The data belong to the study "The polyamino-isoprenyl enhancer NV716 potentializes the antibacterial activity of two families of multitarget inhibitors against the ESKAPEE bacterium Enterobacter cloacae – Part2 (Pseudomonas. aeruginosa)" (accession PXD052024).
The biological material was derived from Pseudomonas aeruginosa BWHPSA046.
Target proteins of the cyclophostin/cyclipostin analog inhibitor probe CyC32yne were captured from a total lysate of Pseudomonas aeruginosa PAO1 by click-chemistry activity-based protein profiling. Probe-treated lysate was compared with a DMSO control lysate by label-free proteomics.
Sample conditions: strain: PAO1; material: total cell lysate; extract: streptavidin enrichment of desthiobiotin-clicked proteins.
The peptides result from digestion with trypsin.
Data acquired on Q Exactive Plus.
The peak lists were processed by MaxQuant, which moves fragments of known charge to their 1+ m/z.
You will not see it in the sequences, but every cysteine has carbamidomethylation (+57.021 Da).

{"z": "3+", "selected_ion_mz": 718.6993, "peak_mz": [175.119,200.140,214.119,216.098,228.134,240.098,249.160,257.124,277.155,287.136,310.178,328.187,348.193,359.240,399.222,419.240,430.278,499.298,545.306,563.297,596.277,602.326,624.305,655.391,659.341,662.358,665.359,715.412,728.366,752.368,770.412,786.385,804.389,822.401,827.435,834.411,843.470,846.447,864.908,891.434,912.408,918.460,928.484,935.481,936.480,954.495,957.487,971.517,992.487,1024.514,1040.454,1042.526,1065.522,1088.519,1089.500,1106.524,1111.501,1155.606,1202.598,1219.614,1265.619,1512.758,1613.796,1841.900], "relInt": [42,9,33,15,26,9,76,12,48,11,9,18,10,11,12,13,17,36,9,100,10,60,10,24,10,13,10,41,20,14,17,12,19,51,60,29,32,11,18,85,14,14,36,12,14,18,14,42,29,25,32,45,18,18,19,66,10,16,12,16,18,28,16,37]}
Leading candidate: IYASTTNALINTGDGVGM(ox)ALR 99%
Formula: C91H152N26O32S
Theoretical neutral mass: 2153.0787 Da
Matched intensity: 61%
Bond coverage: 12 of 20
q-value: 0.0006
Order not fixed by the main ion series: I1-Y2, S4-A8, D14-G15, G17-M18, A19-L20
Fragment assignments:
y5	563.297
y9	891.434
a2	249.160
y11	1106.524
y9-CH4SO	827.435
b8	822.401
b2	277.155
y11-CH4SO	1042.526
y1	175.119
y10-CH4SO	928.484
y5-CH4SO	499.298
internal GVG	214.119
y10	992.487
y8	834.411
internal IN	228.134
y7-CH4SO	655.391
b8-H2O	804.389
y11-NH3	1089.500
y11-H2O	1088.519
y8-CH4SO	770.412
y12-CH4SO	1155.606
y12	1219.614
internal TN	216.098
b9-NH3	918.460
y6	662.358
y12-NH3	1202.598
b9	935.481
y3	359.240
internal TNA	287.136
b3	348.193
internal IN-CO	200.140